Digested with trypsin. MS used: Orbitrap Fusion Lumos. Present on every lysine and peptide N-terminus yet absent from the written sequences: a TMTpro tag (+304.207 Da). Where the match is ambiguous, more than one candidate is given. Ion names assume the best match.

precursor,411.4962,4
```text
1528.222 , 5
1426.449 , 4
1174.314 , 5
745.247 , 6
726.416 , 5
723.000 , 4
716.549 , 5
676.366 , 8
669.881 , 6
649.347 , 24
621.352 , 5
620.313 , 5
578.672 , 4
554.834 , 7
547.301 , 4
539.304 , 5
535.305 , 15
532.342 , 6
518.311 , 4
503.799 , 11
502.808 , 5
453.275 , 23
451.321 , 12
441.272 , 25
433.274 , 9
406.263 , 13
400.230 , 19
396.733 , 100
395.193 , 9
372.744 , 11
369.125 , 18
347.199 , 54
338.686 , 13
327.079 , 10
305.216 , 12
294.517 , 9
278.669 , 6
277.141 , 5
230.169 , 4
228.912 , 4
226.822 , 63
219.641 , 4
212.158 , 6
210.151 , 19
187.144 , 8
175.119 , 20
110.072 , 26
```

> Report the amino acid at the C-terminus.
Arginine, written R.

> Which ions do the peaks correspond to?
m/z 175.119: y(1) +R
m/z 372.744: y(3)^2+ +KH
m/z 441.272: y(4)^2+ +H
m/z 294.517: y(4)^3+
m/z 554.834: y(6)^2+ +NI
m/z 406.263: b(1) +T
m/z 535.305: b(2) +E
m/z 649.347: b(3) +N
m/z 726.416: b(7)-NH3^2+
m/z 621.352: a(3)
m/z 110.072: immonium H
m/z 305.216: whole tag

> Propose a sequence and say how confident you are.
1) TENIHKHR 0.99

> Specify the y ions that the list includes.
y1, y3, y4 and y6.

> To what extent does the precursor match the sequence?
m/z calculated: 411.4963. Resulting error: -0.2 ppm.

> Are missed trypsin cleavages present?
The number of missed sites is 1: after K6.